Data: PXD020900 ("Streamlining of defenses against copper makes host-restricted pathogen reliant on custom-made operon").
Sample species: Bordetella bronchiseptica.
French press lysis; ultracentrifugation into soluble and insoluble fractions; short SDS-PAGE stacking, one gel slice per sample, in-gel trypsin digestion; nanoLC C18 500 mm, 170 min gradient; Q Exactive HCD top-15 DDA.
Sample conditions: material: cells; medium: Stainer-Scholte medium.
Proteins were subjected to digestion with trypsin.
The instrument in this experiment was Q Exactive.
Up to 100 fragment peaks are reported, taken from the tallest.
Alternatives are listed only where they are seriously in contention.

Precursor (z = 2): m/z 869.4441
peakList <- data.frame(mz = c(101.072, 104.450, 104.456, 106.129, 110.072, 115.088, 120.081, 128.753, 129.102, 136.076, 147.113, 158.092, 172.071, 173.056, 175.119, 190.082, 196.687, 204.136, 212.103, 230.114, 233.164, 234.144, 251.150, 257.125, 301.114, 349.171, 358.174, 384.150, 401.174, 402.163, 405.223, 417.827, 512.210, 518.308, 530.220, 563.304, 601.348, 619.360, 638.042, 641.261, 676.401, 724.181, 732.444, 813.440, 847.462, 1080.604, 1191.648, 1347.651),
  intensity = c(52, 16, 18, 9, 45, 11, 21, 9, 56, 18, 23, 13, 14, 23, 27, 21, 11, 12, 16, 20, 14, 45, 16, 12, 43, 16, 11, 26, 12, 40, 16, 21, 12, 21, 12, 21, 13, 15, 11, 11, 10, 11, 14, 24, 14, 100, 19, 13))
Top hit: DGQTQQPAVHLTLDSK - confident, 99%
Modified residues: none
Calculated monoisotopic mass: 1736.8693 Da
Intensity explained: 67%
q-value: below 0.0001
Protein: Protein translocase subunit SecD (secD, A0ABR4R998)
Position in protein: 349-364
Explained peaks: 101.072 -> imm. Q, 110.072 -> imm. H, 129.102 -> y1-18, 147.113 -> y1, 173.056 -> b2, 212.103 -> internal QT-18, 230.114 -> internal QT, 234.144 -> y2, 251.150 -> internal HL, 257.125 -> internal QQ, 301.114 -> b3, 349.171 -> y3, 358.174 -> internal QTQ, 384.150 -> b4-18, 402.163 -> b4, 405.223 -> internal PAVH, 512.210 -> b5-18, 518.308 -> internal PAVHL, 530.220 -> b5, 563.304 -> y5, 619.360 -> internal PAVHLT, 813.440 -> y7, 1080.604 -> y10, 1191.648 -> y11-17